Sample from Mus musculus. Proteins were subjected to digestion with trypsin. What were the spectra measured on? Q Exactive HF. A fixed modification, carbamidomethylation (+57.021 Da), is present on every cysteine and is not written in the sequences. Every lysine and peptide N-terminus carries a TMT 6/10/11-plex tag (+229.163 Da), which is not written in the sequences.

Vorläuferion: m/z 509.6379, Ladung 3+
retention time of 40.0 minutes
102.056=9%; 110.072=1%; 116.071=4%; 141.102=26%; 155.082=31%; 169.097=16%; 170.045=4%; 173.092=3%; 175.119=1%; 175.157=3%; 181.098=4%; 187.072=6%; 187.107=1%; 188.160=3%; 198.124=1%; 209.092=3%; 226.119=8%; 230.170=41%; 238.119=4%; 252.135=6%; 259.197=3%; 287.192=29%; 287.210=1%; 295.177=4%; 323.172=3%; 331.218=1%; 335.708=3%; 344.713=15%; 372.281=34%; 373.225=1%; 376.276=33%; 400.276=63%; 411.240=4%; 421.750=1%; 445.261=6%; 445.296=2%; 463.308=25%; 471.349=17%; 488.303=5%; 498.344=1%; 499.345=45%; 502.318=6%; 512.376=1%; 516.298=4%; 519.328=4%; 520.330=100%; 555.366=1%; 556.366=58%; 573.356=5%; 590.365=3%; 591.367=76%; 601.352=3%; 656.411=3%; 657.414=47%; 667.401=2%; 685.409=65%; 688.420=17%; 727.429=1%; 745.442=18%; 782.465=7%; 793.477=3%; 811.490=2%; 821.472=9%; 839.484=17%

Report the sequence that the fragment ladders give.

Converting the precursor at m/z 509.6379 (3+) to neutral mass gives 1525.892 Da.

y series, reading in from the C-terminus, initial value water plus a proton (19.018):
y1 376.276: +357.258 = K(+229.16)
y2 463.308: +87.032 = S
y3 520.330: +57.022 = G
y4 591.367: +71.037 = A
y5 688.420: +97.053 = P
y6 745.442: +57.022 = G
Intact peptide (MH+) less the final y ion: 781.46 = a gap, not read here

The b-ion series, read from the N-terminus, with a start of 1.007 (one proton):
b1 287.192: +286.185 = G with the terminal +229.16
b2 400.276: +113.084 = L/I
b3 499.345: +99.069 = V
b4 556.366: +57.021 = G
b5 685.409: +129.043 = E
b6 782.465: +97.056 = P
b7 839.484: +57.019 = G

The match is GLVGEPGPAGSK (calculated mass 1525.887 Da). Note that the steps do not separate L from I.

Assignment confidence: 0.99
Ions assigned:
mz,ion
102.06,imm. E
141.10,int PA-28
155.08,int PG
169.10,int PA
187.07,int GE
226.12,int GPA
230.17,tag ion
252.14,int PGP
259.20,a1
287.19,b1
323.17,int PGPA
335.71,y5-18^2+
344.71,y5^2+
372.28,a2
373.23,y6^2+
376.28,y1
400.28,b2
421.75,y7^2+
445.30,y2-18
463.31,y2
471.35,a3
499.35,b3
502.32,y3-18
520.33,y3
556.37,b4
573.36,y4-18
591.37,y4
657.41,a5
667.40,b5-18
685.41,b5
688.42,y5
727.43,y6-18
745.44,y6
782.47,b6
811.49,a7
821.47,b7-18
839.48,b7